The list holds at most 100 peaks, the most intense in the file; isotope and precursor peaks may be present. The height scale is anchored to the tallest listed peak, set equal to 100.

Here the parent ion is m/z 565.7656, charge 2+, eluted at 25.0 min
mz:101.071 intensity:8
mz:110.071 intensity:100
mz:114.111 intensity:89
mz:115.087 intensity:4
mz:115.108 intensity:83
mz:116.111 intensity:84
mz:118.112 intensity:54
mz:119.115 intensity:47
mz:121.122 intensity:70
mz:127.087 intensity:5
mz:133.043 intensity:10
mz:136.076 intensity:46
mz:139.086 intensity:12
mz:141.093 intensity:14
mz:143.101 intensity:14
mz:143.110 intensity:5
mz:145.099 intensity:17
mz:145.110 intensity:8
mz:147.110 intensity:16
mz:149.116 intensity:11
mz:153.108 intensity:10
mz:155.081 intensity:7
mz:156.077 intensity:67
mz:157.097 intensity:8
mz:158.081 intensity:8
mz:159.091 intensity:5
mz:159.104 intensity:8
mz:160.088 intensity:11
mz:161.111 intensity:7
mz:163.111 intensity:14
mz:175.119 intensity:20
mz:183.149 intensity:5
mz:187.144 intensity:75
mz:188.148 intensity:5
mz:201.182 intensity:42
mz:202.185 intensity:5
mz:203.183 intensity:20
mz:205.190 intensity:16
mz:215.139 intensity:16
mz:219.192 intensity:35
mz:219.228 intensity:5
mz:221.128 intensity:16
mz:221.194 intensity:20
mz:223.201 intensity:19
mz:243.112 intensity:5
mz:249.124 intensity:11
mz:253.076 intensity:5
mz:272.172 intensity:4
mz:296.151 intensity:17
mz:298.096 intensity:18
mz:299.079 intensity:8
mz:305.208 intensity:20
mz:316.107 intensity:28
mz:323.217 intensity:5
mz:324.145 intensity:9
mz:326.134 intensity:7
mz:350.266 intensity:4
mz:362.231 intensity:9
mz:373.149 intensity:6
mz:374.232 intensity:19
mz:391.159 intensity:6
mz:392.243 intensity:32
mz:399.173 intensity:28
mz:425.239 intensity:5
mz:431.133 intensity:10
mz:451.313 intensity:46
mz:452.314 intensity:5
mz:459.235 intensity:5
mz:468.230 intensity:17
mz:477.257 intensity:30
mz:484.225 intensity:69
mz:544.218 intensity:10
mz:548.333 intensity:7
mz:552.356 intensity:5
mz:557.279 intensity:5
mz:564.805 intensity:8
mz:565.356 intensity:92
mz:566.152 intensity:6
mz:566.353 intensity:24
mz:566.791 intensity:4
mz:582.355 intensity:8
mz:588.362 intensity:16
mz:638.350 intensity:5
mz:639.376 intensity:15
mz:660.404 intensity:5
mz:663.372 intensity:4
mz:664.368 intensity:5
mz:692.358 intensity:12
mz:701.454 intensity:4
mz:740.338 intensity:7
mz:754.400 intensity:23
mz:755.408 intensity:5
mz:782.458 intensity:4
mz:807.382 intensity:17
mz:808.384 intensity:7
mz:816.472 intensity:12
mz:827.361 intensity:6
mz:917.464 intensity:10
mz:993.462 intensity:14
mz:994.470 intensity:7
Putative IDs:
  HWDITSSER (confidence 90%)
Mods: none
Monoisotopic mass: 1129.5152 Da
Precursor error: +1.2 ppm
Cleavages seen: 6 of 8
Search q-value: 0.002
Protein: tRNA-dihydrouridine(47) synthase [NAD(P)(+)] (C7M84_016957, A0A3R7PFT3)
Stretches of unproven order: I4-S6
Matched peaks: 110.071: imm(H), 114.111: tag reporter, 115.108: tag reporter, 116.111: tag reporter, 118.112: tag reporter, 119.115: tag reporter, 121.122: tag reporter, 159.091: imm(W), 175.119: y1, 296.151: a2, 324.145: b2, 692.358: y6, 740.338: b6, 807.382: y7, 808.384: y7 isotope, 827.361: b7, 993.462: y8, 994.470: y8 isotope

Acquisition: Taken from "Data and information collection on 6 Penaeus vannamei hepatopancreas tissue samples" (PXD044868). The sample was sourced from Penaeus vannamei. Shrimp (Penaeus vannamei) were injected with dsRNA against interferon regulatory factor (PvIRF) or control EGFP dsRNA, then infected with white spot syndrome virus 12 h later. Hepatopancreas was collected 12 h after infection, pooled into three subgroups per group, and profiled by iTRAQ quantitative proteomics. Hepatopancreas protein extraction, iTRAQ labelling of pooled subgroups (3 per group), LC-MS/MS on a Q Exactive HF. The sample: material: hepatopancreas; treatment: white spot syndrome virus infection; time: 12 h post infection. Protease: trypsin. Spectrometer: Q Exactive HF.